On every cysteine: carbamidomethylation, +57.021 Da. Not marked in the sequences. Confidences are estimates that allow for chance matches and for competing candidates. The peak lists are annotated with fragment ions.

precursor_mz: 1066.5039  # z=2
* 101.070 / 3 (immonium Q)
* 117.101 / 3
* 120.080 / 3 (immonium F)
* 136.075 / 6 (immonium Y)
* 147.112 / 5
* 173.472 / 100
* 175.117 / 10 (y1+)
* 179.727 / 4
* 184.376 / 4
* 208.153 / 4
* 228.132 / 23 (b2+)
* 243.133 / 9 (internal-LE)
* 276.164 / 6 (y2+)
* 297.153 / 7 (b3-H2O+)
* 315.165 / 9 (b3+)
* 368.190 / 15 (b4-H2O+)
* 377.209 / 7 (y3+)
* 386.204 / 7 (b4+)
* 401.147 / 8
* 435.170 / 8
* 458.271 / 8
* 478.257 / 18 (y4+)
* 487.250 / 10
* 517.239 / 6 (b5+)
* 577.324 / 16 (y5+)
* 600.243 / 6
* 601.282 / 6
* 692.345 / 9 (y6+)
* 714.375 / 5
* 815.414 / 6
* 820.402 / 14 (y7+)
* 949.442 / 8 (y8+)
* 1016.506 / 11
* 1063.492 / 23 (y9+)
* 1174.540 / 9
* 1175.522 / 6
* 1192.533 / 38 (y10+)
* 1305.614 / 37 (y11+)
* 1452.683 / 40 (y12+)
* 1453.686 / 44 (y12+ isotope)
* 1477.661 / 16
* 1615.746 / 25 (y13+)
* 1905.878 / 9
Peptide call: VQSAMYFLENEQDVTTTR
How sure: very strong, 99%
Runners-up: -
Modified residues: none | Precursor error: +1.9 ppm | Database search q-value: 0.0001 | Measured neutral mass: 2130.993 Da | Stretches of unproven order: V1-Q2

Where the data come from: Taxon: Labeo rohita. Conditions of this sample: material: intestine tissue; treatment: vehicle (PBS injection); time: 48 hours post infection. The proteins had been digested by trypsin. Fragmentation was carried out by HCD, with Orbitrap Fusion as the instrument.